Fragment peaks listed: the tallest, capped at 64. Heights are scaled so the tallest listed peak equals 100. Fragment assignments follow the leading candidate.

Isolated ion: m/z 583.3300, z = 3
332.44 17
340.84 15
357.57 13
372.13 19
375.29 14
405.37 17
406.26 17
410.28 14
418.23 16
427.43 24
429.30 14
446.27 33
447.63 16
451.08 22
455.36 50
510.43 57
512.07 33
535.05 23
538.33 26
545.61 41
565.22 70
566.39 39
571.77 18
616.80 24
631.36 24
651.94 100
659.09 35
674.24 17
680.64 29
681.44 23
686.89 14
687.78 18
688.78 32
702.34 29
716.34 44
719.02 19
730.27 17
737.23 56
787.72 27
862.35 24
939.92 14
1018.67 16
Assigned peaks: y3 = 375.29, y4 = 446.27, y6++ = 340.84, y9 = 1018.67, y10++ = 545.61, b7 = 730.27, b10++ = 535.05, b11++ = 616.80, b12++ = 651.94, b13++ = 687.78, b14++ = 737.23, b15++ = 787.72, y4-NH3 = 429.30, b8-H2O++ = 405.37, a6 = 631.36
Sequence: LADVFLAPQIYAAVTR
Estimated probability: 90%
Molecular formula: C82H130N20O22
Calculated monoisotopic mass: 1746.9669 Da
Precursor error: +0.8 ppm
Intensity explained: 38%
Precursor neutral mass: 1746.968 Da
Order taken from the database: L1-L6, P8-I10

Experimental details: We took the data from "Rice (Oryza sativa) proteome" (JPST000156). Sample organism: Oryza sativa. Experimental condition: material: undifferentiated cultured cells; extract: tryptic digest. The enzyme used for digestion was trypsin. The spectra were recorded on LTQ Orbitrap. Low-resolution MS/MS; allow 0.5 m/z on fragment masses.